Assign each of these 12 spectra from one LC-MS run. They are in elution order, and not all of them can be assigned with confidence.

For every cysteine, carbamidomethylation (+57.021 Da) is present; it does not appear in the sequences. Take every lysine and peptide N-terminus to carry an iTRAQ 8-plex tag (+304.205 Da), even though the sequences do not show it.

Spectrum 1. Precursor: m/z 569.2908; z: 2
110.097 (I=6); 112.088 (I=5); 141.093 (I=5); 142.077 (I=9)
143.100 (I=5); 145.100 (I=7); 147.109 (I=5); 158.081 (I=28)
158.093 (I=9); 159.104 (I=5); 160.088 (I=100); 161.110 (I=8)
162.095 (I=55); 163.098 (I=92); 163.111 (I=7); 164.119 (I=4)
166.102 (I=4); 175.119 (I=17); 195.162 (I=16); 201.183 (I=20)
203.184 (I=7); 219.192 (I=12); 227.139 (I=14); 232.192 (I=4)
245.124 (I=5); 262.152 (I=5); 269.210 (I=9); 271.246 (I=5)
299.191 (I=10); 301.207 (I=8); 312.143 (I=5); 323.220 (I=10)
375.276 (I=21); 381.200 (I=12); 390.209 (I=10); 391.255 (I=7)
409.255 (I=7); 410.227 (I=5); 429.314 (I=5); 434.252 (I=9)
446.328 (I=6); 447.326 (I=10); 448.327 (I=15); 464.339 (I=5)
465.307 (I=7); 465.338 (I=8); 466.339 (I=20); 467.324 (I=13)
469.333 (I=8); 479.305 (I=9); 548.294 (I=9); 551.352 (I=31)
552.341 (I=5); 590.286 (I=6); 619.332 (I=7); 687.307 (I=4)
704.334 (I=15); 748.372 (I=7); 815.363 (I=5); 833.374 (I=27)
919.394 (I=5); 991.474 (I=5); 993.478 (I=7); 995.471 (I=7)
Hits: {"ENAEQSR": "90%"}
Precursor error: -5.1 ppm
Backbone bonds with an ion: 6 of 6
Protein match: Antithrombin-III (SERPINC1, P01008)
Taxon: Homo sapiens
Ion assignments:
  175.119 y1
  262.152 y2
  390.209 y3
  590.286 y5
  704.334 y6
  434.252 b1
  548.294 b2
  619.332 b3
  748.372 b4
  158.093 y1-NH3
  245.124 y2-NH3
  687.307 y6-NH3
  112.088 immonium R-NH3

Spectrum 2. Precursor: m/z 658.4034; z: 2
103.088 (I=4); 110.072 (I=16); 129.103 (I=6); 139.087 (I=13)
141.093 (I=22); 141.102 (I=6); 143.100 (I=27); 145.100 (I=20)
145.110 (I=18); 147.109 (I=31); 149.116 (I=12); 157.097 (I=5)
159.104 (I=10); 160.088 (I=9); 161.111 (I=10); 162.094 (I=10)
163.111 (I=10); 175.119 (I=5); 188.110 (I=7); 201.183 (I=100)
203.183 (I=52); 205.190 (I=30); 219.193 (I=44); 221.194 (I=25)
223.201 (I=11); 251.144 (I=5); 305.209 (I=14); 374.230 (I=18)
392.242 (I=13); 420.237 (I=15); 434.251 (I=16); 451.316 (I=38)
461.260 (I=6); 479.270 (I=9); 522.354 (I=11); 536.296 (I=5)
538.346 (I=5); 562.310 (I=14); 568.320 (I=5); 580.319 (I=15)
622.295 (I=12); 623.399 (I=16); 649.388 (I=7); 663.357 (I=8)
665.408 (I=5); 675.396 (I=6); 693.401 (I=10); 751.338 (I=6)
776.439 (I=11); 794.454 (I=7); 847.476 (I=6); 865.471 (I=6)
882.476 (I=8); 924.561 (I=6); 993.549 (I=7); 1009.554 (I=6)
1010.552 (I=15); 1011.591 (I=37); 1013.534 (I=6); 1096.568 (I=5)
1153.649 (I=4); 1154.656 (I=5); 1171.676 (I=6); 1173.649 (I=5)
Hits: {"SSTITAK": "99%"}
Precursor error: -3.5 ppm
Backbone bonds with an ion: 6 of 6
Protein match: Tenascin (TNC, P24821)
Taxon: Homo sapiens
Ion assignments:
  451.316 y1
  522.354 y2
  623.399 y3
  924.561 y6
  392.242 b1
  479.270 b2
  580.319 b3
  693.401 b4
  794.454 b5
  865.471 b6
  461.260 b2-H2O
  562.310 b3-H2O
  675.396 b4-H2O
  776.439 b5-H2O
  847.476 b6-H2O
  665.408 a4
  649.388 precursor-H2O++
  305.209 whole tag

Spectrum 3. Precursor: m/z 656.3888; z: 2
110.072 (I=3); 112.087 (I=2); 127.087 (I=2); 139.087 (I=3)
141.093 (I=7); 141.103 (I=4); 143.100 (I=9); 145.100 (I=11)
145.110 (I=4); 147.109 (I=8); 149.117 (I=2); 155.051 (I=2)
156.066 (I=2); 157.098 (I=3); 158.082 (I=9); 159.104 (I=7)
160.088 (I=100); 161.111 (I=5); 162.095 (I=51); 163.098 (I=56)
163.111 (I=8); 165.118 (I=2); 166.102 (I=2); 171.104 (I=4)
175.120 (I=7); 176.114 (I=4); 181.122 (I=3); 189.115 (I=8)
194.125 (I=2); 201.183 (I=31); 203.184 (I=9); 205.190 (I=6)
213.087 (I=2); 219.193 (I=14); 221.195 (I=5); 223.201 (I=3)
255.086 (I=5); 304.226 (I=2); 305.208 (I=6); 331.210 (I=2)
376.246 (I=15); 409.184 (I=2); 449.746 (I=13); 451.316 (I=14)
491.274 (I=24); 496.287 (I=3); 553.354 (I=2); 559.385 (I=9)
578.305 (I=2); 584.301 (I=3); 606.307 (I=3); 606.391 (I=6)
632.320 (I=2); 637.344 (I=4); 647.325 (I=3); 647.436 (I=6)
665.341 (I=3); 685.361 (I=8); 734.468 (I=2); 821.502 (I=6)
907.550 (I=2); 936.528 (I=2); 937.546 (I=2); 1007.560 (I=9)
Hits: {"ADSSPVK": "90%"}
Precursor error: -1.9 ppm
Backbone bonds with an ion: 5 of 6
Ion assignments:
  451.316 y1
  647.436 y3
  734.468 y4
  821.502 y5
  936.528 y6
  376.246 b1
  491.274 b2
  578.305 b3
  665.341 b4
  647.325 b4-H2O
  637.344 a4

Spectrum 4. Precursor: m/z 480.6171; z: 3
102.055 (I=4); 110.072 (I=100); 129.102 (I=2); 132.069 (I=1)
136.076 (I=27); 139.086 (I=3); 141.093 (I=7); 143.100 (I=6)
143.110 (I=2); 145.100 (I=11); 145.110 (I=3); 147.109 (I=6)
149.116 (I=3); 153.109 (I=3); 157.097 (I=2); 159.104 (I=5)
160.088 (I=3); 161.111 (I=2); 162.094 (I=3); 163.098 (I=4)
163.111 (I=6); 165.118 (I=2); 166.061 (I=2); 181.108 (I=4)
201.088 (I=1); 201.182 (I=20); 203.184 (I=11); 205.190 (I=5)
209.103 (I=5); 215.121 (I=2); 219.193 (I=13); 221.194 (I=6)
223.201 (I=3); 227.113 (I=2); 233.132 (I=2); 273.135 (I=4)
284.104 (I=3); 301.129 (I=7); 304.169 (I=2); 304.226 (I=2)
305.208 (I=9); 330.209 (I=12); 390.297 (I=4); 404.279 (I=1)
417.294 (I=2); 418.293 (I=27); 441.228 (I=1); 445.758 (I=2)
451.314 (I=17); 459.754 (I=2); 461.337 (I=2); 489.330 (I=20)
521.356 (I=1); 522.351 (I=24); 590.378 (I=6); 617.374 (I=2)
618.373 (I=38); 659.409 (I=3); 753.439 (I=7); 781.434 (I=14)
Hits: {"LAEYHAK": "99%"}
Precursor error: -6.9 ppm
Backbone bonds with an ion: 6 of 6
Ion assignments:
  451.314 y1
  522.351 y2
  659.409 y3
  330.209 y3++
  418.293 b1
  489.330 b2
  618.373 b3
  781.434 b4
  459.754 b5++
  390.297 a1
  461.337 a2
  590.378 a3
  753.439 a4
  181.108 internal HA-CO
  209.103 internal HA
  273.135 internal YH-CO
  301.129 internal YH
  102.055 immonium E
  110.072 immonium H
  136.076 immonium Y
  305.208 whole tag

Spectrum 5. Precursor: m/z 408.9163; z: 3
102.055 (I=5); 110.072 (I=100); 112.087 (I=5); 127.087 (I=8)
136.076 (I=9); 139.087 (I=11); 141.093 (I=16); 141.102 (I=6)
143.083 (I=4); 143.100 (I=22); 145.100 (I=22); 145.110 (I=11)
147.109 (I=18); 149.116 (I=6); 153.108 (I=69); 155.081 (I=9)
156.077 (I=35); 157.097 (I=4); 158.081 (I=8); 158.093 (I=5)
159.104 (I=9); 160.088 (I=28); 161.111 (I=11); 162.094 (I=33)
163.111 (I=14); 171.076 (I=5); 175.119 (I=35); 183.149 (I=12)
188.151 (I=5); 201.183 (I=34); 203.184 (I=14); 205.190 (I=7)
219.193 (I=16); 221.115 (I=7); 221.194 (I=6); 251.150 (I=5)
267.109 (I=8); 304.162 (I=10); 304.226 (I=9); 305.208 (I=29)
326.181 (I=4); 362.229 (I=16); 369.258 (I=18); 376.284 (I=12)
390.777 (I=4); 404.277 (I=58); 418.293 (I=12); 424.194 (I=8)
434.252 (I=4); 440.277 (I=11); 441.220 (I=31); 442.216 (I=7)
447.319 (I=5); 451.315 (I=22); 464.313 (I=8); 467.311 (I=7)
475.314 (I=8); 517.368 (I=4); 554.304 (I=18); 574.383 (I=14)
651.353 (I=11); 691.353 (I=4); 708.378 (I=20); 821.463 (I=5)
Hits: {"VLGPIHER": "99%"}
Precursor error: -1.8 ppm
Backbone bonds with an ion: 7 of 7
Protein match: UDP-N-acetylglucosamine--dolichyl-phosphate N-acetylglucosaminephosphotransferase (DPAGT1, Q9H3H5)
Taxon: Homo sapiens
Ion assignments:
  175.119 y1
  304.162 y2
  441.220 y3
  221.115 y3++
  554.304 y4
  651.353 y5
  326.181 y5++
  708.378 y6
  821.463 y7
  404.277 b1
  517.368 b2
  574.383 b3
  158.093 y1-NH3
  424.194 y3-NH3
  691.353 y6-NH3
  376.284 a1
  102.055 immonium E
  110.072 immonium H
  112.087 immonium R-NH3

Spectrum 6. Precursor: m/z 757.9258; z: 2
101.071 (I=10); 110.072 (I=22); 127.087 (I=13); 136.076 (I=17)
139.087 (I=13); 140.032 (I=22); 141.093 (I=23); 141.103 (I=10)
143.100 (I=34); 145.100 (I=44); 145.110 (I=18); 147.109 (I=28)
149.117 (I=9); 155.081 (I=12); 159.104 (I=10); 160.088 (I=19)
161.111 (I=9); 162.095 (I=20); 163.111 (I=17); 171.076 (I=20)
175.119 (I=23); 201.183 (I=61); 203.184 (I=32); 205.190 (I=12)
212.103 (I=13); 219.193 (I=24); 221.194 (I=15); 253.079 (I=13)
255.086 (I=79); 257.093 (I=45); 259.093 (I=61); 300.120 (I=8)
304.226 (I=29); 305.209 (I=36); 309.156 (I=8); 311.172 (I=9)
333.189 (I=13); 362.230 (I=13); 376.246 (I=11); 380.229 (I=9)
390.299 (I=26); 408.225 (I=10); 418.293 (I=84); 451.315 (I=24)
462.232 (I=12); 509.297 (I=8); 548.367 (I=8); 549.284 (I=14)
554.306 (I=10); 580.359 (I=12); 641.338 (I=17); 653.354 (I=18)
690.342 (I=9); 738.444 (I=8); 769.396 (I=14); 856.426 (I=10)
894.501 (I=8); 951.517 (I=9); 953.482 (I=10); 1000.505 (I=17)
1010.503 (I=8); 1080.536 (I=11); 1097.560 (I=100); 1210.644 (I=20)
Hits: {"LPPNVVEESAR": "99%"}
Precursor error: -2.4 ppm
Backbone bonds with an ion: 6 of 10
Ion assignments:
  175.119 y1
  333.189 y3
  462.232 y4
  690.342 y6
  1000.505 y9
  1097.560 y10
  549.284 y10++
  418.293 b1
  1080.536 y10-NH3
  390.299 a1
  309.156 internal PPN
  311.172 internal PNV
  408.225 internal PPNV

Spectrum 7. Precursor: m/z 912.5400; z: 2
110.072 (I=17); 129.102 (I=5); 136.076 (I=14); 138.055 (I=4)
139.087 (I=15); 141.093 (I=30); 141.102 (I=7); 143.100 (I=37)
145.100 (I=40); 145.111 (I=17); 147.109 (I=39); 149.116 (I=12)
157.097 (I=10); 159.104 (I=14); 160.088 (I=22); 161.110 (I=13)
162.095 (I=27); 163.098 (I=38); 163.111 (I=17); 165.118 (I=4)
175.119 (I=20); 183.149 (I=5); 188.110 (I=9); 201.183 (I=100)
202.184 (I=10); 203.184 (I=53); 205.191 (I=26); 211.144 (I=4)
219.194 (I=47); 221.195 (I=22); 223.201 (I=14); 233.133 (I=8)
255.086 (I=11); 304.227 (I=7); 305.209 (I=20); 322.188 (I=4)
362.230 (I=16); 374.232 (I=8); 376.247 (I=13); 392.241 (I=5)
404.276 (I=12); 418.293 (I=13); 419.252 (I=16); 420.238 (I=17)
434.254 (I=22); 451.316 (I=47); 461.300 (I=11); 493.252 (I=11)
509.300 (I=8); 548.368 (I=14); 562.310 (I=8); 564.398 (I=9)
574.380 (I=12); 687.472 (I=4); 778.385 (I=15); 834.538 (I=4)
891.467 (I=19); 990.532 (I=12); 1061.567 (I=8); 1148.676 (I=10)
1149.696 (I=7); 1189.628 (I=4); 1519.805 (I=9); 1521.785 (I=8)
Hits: {"EQSELVAQALK": "90%"}
Precursor error: +2.2 ppm
Backbone bonds with an ion: 9 of 10
Protein match: DnaJ homolog subfamily C member 13 (DNAJC13, O75165)
Taxon: Homo sapiens
Ion assignments:
  451.316 y1
  564.398 y2
  834.538 y5
  434.254 b1
  562.310 b2
  778.385 b4
  891.467 b5
  990.532 b6
  1061.567 b7
  1189.628 b8
  305.209 whole tag

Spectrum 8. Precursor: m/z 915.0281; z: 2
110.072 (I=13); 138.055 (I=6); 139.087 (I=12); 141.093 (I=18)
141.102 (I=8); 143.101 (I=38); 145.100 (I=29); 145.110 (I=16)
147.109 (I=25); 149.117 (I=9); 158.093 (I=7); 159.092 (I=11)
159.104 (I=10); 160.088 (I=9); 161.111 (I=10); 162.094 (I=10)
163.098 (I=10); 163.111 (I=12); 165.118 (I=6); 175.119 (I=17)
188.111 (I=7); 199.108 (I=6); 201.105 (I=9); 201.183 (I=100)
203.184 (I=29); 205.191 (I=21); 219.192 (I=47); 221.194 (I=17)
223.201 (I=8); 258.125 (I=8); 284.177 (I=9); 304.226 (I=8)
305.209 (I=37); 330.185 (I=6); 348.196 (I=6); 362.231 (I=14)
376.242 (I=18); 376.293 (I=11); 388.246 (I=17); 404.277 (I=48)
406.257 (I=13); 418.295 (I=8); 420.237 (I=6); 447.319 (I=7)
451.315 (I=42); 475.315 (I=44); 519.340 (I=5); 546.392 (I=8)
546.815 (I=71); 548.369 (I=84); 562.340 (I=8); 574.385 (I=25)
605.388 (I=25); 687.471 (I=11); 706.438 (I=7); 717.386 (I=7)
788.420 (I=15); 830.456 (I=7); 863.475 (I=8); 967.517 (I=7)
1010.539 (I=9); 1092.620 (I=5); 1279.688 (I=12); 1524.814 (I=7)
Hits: {"TISQEFLTPGK": "80%", "TISQEFLTGPK": "10%"}
Two adjacent residues could be the other way round.
Ion assignments for the leading candidate:
  451.315 y1
  605.388 y3
  706.438 y4
  406.257 b1
  519.340 b2
  863.475 b5
  1010.539 b6
  305.209 whole tag

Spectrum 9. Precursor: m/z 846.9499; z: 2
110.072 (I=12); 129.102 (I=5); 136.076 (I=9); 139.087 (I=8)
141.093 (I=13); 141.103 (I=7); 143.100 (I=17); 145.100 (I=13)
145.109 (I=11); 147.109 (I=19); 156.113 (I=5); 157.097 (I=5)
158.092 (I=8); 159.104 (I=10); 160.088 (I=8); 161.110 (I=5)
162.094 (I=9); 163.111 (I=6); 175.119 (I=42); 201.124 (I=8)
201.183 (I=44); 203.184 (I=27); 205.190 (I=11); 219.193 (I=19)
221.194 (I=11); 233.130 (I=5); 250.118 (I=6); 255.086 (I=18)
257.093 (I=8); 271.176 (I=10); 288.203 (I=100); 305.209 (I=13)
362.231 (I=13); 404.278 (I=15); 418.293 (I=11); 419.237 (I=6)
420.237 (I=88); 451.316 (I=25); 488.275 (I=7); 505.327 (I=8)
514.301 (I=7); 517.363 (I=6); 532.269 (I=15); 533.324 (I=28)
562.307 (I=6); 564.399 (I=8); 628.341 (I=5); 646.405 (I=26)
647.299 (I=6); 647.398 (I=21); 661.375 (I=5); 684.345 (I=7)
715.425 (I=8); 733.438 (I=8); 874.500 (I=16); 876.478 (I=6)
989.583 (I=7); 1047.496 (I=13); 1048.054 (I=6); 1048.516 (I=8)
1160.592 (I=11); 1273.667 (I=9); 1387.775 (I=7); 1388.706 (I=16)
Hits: {"DIISIAEDEDLR": "99%"}
Precursor error: -1.9 ppm
Backbone bonds with an ion: 8 of 11
Protein match: X-ray repair cross-complementing protein 6 (XRCC6, P12956)
Taxon: Homo sapiens
Ion assignments:
  175.119 y1
  288.203 y2
  532.269 y4
  647.299 y5
  1047.496 y9
  1160.592 y10
  1273.667 y11
  420.237 b1
  533.324 b2
  646.405 b3
  733.438 b4
  158.092 y1-NH3
  271.176 y2-NH3
  628.341 y11-H2O++
  715.425 b4-H2O
  505.327 a2
  201.124 internal IS

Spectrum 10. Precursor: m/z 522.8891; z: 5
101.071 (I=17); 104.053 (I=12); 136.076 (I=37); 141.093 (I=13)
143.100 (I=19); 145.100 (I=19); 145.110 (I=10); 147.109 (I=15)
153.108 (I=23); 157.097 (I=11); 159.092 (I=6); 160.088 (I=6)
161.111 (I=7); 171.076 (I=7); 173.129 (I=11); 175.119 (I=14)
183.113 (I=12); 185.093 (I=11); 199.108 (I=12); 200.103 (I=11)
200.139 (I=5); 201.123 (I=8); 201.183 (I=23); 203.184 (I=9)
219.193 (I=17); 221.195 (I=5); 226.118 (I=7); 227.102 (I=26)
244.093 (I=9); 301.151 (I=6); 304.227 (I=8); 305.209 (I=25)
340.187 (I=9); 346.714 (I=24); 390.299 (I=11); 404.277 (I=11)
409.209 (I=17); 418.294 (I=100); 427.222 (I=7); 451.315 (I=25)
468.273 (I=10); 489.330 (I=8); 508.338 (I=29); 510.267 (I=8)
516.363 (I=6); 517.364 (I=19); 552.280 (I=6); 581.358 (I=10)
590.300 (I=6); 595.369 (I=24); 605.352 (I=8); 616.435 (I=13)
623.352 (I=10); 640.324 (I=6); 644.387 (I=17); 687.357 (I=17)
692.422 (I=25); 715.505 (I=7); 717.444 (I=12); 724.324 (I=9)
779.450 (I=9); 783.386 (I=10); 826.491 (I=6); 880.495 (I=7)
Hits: {"IPEISIQDMTAQVTSPSGK": "90%"}
Precursor error: -4.0 ppm
Backbone bonds with an ion: 8 of 18
Protein match: Filamin-A (FLNA, P21333)
Taxon: Homo sapiens
Ion assignments:
  451.315 y1
  508.338 y2
  595.369 y3
  692.422 y4
  346.714 y4++
  779.450 y5
  880.495 y6
  418.294 b1
  644.387 b3
  826.491 b5-H2O
  390.299 a1
  301.151 internal TAQ
  340.187 internal PEI
  101.071 immonium Q
  104.053 immonium M
  305.209 whole tag

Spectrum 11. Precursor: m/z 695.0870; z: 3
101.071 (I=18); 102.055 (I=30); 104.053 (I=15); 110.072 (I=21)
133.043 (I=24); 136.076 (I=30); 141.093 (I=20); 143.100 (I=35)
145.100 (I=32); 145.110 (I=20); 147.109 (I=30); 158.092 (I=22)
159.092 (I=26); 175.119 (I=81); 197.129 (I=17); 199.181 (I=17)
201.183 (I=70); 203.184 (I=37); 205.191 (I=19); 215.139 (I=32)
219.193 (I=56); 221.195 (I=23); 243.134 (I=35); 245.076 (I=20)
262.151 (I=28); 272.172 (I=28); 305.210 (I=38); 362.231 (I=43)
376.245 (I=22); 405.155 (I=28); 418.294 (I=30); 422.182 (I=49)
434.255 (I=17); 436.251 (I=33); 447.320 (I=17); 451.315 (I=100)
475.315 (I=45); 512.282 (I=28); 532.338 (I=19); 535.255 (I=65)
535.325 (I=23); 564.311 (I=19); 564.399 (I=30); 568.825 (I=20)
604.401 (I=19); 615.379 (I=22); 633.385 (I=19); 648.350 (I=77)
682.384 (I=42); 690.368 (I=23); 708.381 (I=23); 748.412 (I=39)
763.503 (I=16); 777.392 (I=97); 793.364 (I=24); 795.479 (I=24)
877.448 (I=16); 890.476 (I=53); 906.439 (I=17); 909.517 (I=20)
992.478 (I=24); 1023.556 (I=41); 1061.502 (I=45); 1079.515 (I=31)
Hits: {"MVFINNIALAQIK": "99%"}
Precursor error: -4.5 ppm
Backbone bonds with an ion: 9 of 12
Protein match: Leucine-rich PPR motif-containing protein, mitochondrial (LRPPRC, P42704)
Taxon: Homo sapiens
Ion assignments:
  451.315 y1
  564.399 y2
  763.503 y4
  436.251 b1
  535.325 b2
  682.384 b3
  795.479 b4
  909.517 b5
  1023.556 b6
  101.071 immonium Q
  104.053 immonium M
  305.210 whole tag
Apparently also in the isolation window: GLGTDEDSLIEIICSR (3+, m/z 694.69): y1 175.119, y2 262.151, y3 422.182, b2 475.315, b3 532.338, b4 633.385, y5 648.350, b5 748.412, y6 777.392, b6 877.448, y7 890.476, b7 992.478, b8 1079.515

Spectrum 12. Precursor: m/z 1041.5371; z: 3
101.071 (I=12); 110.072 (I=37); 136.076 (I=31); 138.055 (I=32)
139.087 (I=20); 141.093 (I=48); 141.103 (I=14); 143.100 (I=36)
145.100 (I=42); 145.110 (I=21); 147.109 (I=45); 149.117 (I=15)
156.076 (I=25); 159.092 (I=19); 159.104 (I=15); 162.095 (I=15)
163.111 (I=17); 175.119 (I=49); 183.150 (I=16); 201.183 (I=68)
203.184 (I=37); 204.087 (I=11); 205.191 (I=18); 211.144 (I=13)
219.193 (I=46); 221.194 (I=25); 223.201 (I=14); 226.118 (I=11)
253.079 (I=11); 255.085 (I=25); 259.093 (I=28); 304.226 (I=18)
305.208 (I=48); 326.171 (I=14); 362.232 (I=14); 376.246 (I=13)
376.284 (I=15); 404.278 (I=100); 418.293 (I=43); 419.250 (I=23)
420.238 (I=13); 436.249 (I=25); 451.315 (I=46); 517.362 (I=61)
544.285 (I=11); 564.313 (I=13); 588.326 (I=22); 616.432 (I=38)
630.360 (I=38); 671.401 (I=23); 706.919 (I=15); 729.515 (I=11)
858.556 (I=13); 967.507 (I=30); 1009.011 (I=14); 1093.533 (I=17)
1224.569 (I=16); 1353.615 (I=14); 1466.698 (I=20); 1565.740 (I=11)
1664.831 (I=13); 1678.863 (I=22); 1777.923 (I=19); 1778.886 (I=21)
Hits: {"GPEPGPQPTMEGDVLDTLEALGYK": "60%"}
Ion assignments:
  451.315 y1
  671.401 y3
  362.232 b1
  588.326 b3
  967.507 b7
  101.071 immonium Q
  136.076 immonium Y
  305.208 whole tag

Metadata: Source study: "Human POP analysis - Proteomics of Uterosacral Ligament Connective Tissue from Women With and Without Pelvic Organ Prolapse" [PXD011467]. The sample was sourced from Homo sapiens. The study looks for proteins that differ in uterosacral ligament connective tissue between women with pelvic organ prolapse and control women. Tissue from four prolapse patients and four controls was labelled with iTRAQ, and the labelled samples were pooled and analysed together; candidates were checked by western blot. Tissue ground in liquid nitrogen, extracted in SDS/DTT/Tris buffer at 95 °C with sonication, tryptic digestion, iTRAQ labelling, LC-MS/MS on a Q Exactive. Conditions of this sample: material: uterosacral ligament connective tissue. The protease here was trypsin. Measured on Q Exactive.